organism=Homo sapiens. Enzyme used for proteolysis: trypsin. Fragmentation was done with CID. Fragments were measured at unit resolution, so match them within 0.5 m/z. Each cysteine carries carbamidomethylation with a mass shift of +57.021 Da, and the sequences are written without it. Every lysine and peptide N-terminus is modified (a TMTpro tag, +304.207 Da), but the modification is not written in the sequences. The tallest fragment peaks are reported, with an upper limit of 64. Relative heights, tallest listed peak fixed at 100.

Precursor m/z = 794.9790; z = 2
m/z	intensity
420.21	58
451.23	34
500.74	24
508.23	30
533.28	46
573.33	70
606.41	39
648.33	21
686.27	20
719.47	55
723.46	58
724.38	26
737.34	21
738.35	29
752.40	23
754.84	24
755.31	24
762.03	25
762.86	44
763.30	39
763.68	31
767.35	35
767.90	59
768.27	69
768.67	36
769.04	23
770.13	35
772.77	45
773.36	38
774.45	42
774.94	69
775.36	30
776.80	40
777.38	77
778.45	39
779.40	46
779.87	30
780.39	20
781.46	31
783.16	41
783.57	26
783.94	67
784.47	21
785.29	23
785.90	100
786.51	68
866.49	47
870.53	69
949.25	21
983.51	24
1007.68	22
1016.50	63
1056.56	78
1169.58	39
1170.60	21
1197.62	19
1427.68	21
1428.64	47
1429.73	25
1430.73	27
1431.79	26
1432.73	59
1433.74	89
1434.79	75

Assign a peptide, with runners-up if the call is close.
STLLFSQGK [near certain, 99%]

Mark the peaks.
y1 at 451.23; y2 at 508.23; b3 at 606.41; b4 at 719.47; y4 at 723.46; y4 isotope at 724.38; prec-18^2+ at 785.90; b5 at 866.49; y5 at 870.53; y6 at 983.51; y8 at 1197.62

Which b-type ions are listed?
b3, b4 and b5.

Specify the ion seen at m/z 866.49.
The identity of the m/z 866.49 peak is b5: the first 5 residues (STLLF), charge 1+.